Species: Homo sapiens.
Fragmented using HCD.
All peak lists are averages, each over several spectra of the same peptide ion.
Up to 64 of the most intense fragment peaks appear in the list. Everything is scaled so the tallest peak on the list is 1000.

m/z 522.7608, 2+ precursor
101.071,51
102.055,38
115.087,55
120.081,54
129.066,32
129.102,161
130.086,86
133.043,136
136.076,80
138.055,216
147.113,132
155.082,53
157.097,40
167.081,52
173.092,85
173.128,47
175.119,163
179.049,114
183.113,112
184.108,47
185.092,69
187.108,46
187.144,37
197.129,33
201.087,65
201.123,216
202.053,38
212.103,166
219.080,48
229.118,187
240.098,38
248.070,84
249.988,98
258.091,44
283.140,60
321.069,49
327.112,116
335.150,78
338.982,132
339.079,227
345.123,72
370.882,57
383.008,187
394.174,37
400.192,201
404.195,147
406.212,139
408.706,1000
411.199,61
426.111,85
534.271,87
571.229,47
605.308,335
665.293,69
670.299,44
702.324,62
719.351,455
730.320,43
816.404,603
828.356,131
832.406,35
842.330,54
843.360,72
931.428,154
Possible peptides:
- IDPNAQC(+57.02)VK (firm, 99%)
PTMs: carbamidomethylation on C7
Molecular formula: C43H73N13O15S
Share of listed intensity explained: 57%
Interpreted peaks: [(408.706, "y7 2+"), (816.404, "y7"), (719.351, "y6"), (605.308, "y5"), (201.123, "a2"), (400.192, "y7-NH3 2+"), (229.118, "b2"), (212.103, "internal PN"), (129.102, "y1-H2O"), (931.428, "y8"), (406.212, "y3"), (133.043, "Imm-C(cam)"), (147.113, "y1"), (534.271, "y4"), (130.086, "y1-NH3"), (702.324, "y6-NH3"), (411.199, "internal PNAQ"), (283.140, "internal PNA"), (101.071, "Imm-Q"), (571.229, "internal PNAQC(+57.02)"), (184.108, "internal PN-CO"), (670.299, "internal PNAQC(+57.02)V")]